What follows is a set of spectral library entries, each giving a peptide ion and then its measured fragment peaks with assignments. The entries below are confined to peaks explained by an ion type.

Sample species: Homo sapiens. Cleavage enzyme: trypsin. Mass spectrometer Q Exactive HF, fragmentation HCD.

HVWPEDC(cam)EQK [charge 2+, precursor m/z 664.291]
-----
• 101.071 — 20 [immonium Q]
• 102.055 — 15 [immonium E]
• 110.071 — 46 [immonium H]
• 129.102 — 100 [y1-H2O]
• 130.086 — 23 [y1-NH3]
• 147.113 — 28 [y1]
• 209.140 — 80 [a2]
• 237.134 — 62 [b2]
• 257.160 — 7 [y2-H2O]
• 258.145 — 6 [y2-NH3]
• 342.128 — 15 [int. PED]
• 405.206 — 17 [b3-H2O]
• 423.214 — 13 [b3]
• 564.243 — 10 [y4]
• 759.262 — 5 [int. PEDC(cam)EQ]
• 808.313 — 5 [y6]
• 905.365 — 38 [y7]
• 1074.421 — 6 [y8-NH3]
• 1091.446 — 57 [y8]
• 1190.506 — 7 [y9]
-----
Certainty: firm

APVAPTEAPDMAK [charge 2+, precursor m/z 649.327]
-----
• 102.055 — 5 [immonium E]
• 104.053 — 4 [immonium M]
• 129.102 — 26 [y1-H2O]
• 130.086 — 10 [y1-NH3]
• 141.102 — 32 [a2]
• 143.118 — 4 [int. VA-CO]
• 147.113 — 20 [y1]
• 169.097 — 62 [b2]
• 169.133 — 25 [int. PV-CO]
• 171.113 — 5 [int. VA]
• 185.092 — 4 [int. PD-CO]
• 197.128 — 20 [int. PV]
• 199.108 — 7 [int. PT]
• 201.123 — 5 [y2-NH3]
• 203.102 — 4 [int. TE-CO]
• 213.088 — 5 [int. PD]
• 218.150 — 4 [y2]
• 231.097 — 4 [int. TE]
• 240.170 — 8 [a3]
• 250.154 — 16 [b3-H2O]
• 268.165 — 74 [b3]
• 311.206 — 14 [a4]
• 328.151 — 4 [int. PTE]
• 339.203 — 45 [b4]
• 344.127 — 4 [int. PDM]
• 349.190 — 8 [y3]
• 399.187 — 9 [int. APTE]
• 415.164 — 4 [int. APDM]
• 480.229 — 14 [y9^2]
• 561.269 — 37 [y5]
• 613.805 — 5 [y12^2]
• 632.309 — 22 [y6]
• 761.346 — 5 [y7]
• 862.391 — 10 [y8]
• 941.434 — 6 [y9-H2O]
• 959.451 — 100 [y9]
• 1030.488 — 44 [y10]
• 1129.563 — 14 [y11]
-----
Certainty: firm